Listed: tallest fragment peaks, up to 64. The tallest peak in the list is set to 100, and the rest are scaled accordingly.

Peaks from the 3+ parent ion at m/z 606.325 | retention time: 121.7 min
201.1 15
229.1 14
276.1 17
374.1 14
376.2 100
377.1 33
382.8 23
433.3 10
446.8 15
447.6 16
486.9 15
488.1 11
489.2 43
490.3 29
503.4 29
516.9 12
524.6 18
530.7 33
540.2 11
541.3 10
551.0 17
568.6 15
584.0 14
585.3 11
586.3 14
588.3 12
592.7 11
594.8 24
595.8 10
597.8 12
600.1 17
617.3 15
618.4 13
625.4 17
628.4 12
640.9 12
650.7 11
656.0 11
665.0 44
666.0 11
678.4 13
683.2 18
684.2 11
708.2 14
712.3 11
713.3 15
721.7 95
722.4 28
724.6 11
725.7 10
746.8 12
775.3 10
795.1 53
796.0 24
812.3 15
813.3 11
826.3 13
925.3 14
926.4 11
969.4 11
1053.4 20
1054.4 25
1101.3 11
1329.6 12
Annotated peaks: y1 +K(tmt) = 376.2, y2 +I = 489.2, y3 +Q = 617.3, y4²⁺ +F = 382.8, y5²⁺ +Q = 446.8, y6²⁺ +L = 503.4, y10²⁺ = 746.8, y11²⁺ +P = 795.1, b2 +DI = 229.1, b6 = 683.2, b7 +E = 812.3, b8 +L = 925.3, b9 +Q = 1053.4, b11²⁺ +FQ = 665.0, b12²⁺ +I = 721.7, b12-H2O²⁺ = 712.3, a2 = 201.1, y1 13C = 377.1
Peptide call: DIPNENELQFQIK(tmt), probability 99%
Modified residues: a TMT 6/10/11-plex tag on K13 | Chemical formula: C78[13C]4H130N19[15N]O26 | Calculated monoisotopic mass: 1815.9570 Da | Cleavages seen: 9 of 12 | Source protein: AP-2 complex subunit beta (AP2B1, P63010) | Species: Homo sapiens

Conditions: Species of origin: Homo sapiens. Proteolytic enzyme: trypsin. The measurements used Orbitrap Fusion as the mass spectrometer and CID for fragmentation. Fragment m/z values are accurate only to about 0.5.